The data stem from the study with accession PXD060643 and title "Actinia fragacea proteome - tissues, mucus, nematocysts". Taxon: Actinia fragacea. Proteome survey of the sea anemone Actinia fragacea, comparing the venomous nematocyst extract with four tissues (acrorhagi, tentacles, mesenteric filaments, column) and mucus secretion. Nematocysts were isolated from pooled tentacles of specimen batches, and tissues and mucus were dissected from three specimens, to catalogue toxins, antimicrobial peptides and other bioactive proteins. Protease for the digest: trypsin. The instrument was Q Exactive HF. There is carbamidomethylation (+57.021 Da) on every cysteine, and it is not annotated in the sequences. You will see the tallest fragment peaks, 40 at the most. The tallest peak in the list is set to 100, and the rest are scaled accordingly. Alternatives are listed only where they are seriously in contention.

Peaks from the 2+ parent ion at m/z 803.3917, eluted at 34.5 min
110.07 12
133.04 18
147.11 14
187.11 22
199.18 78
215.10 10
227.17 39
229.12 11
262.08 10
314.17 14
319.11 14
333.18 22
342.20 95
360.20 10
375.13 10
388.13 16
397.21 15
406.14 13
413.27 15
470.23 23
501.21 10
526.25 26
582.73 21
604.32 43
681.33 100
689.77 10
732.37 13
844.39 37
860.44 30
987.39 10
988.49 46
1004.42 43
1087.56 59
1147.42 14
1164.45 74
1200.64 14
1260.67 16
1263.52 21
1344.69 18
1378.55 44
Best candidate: CTGSIVQQQPFGGAR
Conf.: 99%
Competing matches: none close
Modifications: only the fixed ones
Ion assignments: 133.04 [a1] | 262.08 [b2] | 319.11 [b3] | 360.20 [y4] | 388.13 [b4-H2O] | 406.14 [b4] | 501.21 [b5-H2O] | 604.32 [y6] | 732.37 [y7] | 860.44 [y8] | 988.49 [y9] | 1087.56 [y10] | 1200.64 [y11] | 1344.69 [y13]